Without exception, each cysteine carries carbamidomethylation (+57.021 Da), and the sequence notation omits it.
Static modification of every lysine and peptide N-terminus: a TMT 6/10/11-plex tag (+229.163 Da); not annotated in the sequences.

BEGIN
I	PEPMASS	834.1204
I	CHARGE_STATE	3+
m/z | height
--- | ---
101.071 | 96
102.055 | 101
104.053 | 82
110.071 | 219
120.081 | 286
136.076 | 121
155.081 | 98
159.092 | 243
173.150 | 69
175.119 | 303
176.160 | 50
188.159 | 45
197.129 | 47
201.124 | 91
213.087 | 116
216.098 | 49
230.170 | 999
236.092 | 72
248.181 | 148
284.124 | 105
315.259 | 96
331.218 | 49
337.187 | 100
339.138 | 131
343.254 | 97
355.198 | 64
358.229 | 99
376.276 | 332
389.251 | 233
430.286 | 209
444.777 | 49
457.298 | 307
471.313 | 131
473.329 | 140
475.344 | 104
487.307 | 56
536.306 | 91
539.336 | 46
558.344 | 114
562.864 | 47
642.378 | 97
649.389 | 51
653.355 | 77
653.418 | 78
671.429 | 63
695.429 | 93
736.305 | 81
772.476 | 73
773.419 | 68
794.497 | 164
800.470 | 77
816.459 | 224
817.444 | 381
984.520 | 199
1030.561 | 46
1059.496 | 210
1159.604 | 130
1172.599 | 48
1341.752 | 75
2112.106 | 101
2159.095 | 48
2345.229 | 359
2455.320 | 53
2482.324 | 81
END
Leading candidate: LNTLETEEWFFKDITR (near certain, 99%)
Calculated monoisotopic mass: 2499.3415 Da
Share of listed intensity explained: 39%
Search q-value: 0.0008
From protein: Tyrosine-protein kinase Lyn (LYN, P07948)
Order not shown by the fragments: T6-E7, W9-D13, I14-T15
Explained peaks: 230.170 (cleaved tag) | 457.298 (b2) | 175.119 (y1) | 120.081 (immonium F) | 159.092 (immonium W) | 389.251 (y3) | 1159.604 (b8) | 558.344 (b3) | 2112.106 (b13) | 102.055 (immonium E) | 343.254 (b1) | 315.259 (a1) | 653.418 (b4-18) | 800.470 (b5) | 1341.752 (y8) | 772.476 (a5) | 671.429 (b4) | 1030.561 (b7)

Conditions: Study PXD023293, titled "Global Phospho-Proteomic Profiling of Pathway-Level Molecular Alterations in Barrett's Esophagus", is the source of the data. Origin (species): Homo sapiens. Proteins were cut into peptides with trypsin. The instrument used was Q Exactive HF-X. Note that fragments of known charge are reported as if singly charged.